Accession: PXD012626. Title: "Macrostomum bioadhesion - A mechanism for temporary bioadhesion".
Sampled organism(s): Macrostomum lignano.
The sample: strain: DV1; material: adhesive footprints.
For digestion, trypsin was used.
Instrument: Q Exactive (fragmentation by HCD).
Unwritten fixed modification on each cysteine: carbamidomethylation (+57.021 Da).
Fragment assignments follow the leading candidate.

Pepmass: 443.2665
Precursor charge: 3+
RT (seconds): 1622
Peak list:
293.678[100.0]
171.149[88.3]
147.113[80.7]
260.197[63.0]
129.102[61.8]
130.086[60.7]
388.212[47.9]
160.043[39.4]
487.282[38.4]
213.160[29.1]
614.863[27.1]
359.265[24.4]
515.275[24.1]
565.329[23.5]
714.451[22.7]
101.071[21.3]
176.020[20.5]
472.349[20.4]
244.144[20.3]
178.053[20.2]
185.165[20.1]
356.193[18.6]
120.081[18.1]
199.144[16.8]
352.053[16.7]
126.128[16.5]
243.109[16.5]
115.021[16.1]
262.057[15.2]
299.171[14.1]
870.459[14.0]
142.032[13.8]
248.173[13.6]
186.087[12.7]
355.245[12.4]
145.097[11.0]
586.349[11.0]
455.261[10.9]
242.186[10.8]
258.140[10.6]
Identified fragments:
- y1 +K, 147.113
- y2 +I, 260.197
- y3 +V, 359.265
- y4 +L, 472.349
- y7 +GGQ, 714.451
- y9(2+) +CV, 487.282
- y10(2+) +R, 565.329
- y11(2+) +V, 614.863
- b2 +VV, 199.144
- b3 +R, 355.245
- b4 +C, 515.275
- b4(2+), 258.140
- y1-H2O, 129.102
- y1-NH3, 130.086
- y2-H2O, 242.186
- a2, 171.149
- LV-CO internal, 185.165
- GQ internal, 186.087
- LV internal, 213.160
- GGQ internal, 243.109
- GQL internal, 299.171
- GGQL internal, 356.193
- Imm-Q, 101.071
Candidates:
- VVRCVGGQLVIK	near certain, 99%
Formula: C58H106N18O15S
Monoisotopic mass: 1326.7806 Da
Precursor mass error: -2.2 ppm
Neutral mass: 1326.778 Da
Residues whose order the peaks leave open: G6-Q8